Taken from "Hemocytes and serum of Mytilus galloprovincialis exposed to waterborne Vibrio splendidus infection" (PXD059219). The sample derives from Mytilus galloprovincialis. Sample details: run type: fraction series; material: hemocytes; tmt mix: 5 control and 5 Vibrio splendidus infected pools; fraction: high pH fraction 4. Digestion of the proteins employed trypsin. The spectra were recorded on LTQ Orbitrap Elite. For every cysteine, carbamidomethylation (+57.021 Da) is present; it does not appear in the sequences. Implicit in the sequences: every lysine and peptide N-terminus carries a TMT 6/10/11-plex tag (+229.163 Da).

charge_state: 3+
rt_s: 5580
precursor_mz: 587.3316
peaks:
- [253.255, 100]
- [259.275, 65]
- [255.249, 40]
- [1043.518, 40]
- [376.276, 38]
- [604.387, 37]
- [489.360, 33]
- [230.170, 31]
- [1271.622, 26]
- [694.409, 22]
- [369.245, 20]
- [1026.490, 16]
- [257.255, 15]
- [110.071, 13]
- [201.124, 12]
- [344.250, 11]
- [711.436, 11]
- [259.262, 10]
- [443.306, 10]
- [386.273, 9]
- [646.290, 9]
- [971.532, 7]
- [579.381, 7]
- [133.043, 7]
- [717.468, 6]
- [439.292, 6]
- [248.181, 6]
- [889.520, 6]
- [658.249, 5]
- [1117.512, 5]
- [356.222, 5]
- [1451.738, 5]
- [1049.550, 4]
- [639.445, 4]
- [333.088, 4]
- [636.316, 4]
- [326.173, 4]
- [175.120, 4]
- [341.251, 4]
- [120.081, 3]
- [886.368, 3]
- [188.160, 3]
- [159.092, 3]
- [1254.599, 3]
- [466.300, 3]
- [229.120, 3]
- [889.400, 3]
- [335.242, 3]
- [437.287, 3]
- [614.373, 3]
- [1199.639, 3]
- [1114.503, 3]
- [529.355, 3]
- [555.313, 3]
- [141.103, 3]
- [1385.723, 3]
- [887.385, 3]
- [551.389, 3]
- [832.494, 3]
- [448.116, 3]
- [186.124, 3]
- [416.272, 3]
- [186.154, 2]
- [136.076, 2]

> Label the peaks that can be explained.
ion	m/z
y1	376.276
y2	489.360
y3	604.387
y4	717.468
y5	832.494
y6	889.520
y7	1049.550
b1	386.273
b4	711.436
b4^2+	356.222
b7	1043.518
b9	1271.622
b9^2+	636.316
b2-17	466.300
b3-17	579.381
b4-17	694.409
b7-17	1026.490
b9-17	1254.599
int. PLD	326.173
int. DCG	333.088
int. DCGD	448.116
int. PLDCGD	658.249
imm(C(cam))	133.043
tag ion	230.170

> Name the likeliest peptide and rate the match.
{"RPLDCGDIDIK": "99%"}